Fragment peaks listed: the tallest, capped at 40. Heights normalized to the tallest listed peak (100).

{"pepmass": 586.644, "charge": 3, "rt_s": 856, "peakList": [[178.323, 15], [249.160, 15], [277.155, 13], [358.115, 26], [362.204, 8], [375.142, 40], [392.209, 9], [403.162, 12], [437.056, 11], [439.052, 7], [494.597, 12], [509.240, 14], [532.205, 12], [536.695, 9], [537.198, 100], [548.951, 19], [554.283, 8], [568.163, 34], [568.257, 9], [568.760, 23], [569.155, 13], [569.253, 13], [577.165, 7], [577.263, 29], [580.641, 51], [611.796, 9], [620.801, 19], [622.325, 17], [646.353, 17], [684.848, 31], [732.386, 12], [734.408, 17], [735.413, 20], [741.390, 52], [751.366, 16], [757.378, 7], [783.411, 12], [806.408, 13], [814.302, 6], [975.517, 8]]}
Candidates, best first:
1) IYIKDENVHTNANVK (prob. 90%)
Molecular formula: C77H124N22O25; Neutral mass: 1756.910 Da
Matched peaks:
249.16	a2+
277.16	b2+
392.21	y7++
494.60	y13+++
548.95	y14+++
554.28	y10-H2O++
580.64	parent-H2O+++
611.80	y11-H2O++
620.80	y11++
646.35	y6+
684.85	y12++
732.39	y13-H2O++
741.39	y13++
783.41	y7+
806.41	b14++
975.52	b8+

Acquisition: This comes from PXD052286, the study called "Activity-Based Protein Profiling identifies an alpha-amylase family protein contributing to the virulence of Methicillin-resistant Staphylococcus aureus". Organism(s): Staphylococcus aureus. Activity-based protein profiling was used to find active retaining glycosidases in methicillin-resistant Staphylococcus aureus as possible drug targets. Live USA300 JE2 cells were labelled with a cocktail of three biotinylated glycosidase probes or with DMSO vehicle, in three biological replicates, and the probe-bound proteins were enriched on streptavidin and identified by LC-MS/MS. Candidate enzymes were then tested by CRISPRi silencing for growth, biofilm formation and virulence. Digest: trypsin. Acquisition: CID on LTQ Orbitrap.